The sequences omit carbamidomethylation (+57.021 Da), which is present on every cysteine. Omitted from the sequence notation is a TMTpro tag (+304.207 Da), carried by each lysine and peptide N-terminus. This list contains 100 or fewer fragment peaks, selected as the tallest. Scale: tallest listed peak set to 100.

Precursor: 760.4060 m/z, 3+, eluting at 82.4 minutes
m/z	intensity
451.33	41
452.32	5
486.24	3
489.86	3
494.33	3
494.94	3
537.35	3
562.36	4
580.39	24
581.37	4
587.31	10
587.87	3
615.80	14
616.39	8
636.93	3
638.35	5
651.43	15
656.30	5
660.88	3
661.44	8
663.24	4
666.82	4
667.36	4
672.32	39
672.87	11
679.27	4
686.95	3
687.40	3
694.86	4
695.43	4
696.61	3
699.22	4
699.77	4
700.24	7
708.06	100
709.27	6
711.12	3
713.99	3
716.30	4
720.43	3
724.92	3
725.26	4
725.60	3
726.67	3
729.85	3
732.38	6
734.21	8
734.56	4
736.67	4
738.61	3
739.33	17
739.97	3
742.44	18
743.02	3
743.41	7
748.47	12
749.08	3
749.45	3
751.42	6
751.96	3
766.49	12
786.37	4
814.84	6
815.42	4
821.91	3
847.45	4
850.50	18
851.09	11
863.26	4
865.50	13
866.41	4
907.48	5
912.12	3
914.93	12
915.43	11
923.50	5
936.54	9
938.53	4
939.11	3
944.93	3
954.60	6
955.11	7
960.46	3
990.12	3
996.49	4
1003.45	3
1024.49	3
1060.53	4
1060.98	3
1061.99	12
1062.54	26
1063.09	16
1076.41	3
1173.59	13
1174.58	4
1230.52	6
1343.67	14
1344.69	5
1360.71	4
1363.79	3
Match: YFDSENIGIAVDAEK
Confidence: 99%
PTMs: only the fixed ones | Precursor mass error: -0.7 ppm | Explained intensity: 50% | Bonds covered: 10 of 14 | Protein: Dihydrolipoamide acetyltransferase component of pyruvate dehydrogenase complex (KY5_2166, A0A291Q6W9) | Location: 442-456 | Organism: Streptomyces formicae | Order not fixed by the main ion series: Y1-E5
Annotated peaks: y1 = 451.33, y1 isotope = 452.32, y2-H2O = 562.36, y2 = 580.39, y2 isotope = 581.37, b7²⁺ or a2 = 587.31, b8²⁺ = 615.80, y3 = 651.43, y10²⁺ = 667.36, b9²⁺ = 672.32, b10²⁺ = 708.06, y4-H2O or b11-H2O²⁺ = 748.47, y4 = 766.49, y5-H2O = 847.45, b13²⁺ = 850.50, y5 = 865.50, y5 isotope = 866.41, b14²⁺ = 914.93, y6 = 936.54, b6 = 1060.53, b7 = 1173.59, b7 isotope = 1174.58, b8 = 1230.52, b9 = 1343.67, b9 isotope = 1344.69

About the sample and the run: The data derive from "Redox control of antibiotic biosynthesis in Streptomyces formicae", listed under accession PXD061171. The sample material stems from Streptomyces formicae. Proteins were cut into peptides with trypsin. Instrument and fragmentation method: Orbitrap Eclipse, CID. Fragment m/z values are accurate only to about 0.5.